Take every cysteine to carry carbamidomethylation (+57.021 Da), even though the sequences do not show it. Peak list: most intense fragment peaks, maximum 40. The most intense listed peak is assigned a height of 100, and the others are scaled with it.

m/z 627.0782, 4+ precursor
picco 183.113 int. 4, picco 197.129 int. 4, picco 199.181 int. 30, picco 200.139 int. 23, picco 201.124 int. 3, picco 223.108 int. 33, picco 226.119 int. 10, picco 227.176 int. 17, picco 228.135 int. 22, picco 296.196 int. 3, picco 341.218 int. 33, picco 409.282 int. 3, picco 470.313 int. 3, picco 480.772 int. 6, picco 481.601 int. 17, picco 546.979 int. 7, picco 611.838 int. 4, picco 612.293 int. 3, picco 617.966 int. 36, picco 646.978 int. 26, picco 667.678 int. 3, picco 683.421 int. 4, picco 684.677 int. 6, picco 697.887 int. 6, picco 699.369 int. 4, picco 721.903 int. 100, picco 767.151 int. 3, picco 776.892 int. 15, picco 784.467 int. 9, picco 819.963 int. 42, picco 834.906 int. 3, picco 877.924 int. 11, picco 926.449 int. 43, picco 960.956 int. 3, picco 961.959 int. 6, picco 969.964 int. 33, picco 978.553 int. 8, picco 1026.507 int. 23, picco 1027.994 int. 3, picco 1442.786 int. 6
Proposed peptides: {"ILNLLSPSDGERFMQLARDMAK": "90%"}
PTMs: none | Elemental formula: C108H181N31O33S2 | Theoretical neutral mass: 2504.2879 Da | Backbone bonds with an ion: 7 of 21 | From protein: General transcription factor 3C polypeptide 3 (GTF3C3, Q9Y5Q9) | Position in protein: 277-298 | Organism: Homo sapiens | Measured neutral mass: 2504.284 Da | Stretches of unproven order: S8-D9, G10-K22
Peak annotations: a2 199.18 | y2-H2O 200.14 | y2-NH3 201.12 | b2 227.18 | internal LN 228.14 | b3 341.22 | y16 3+ 617.97 | y17 3+ 646.98 | y18 3+ 684.68 | y13 2+ 776.89 | y15 2+ 877.92 | y16 2+ 926.45 | y17-H2O 2+ 960.96 | y17 2+ 969.96 | y18 2+ 1026.51

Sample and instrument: This sample is of Homo sapiens origin. Sample details: strain: U2OS; treatment: hydroxyurea; time: 2 h; extract: His10-SUMO-2 conjugate purification (denaturing). The proteins underwent trypsin digestion. Fragmentation by HCD.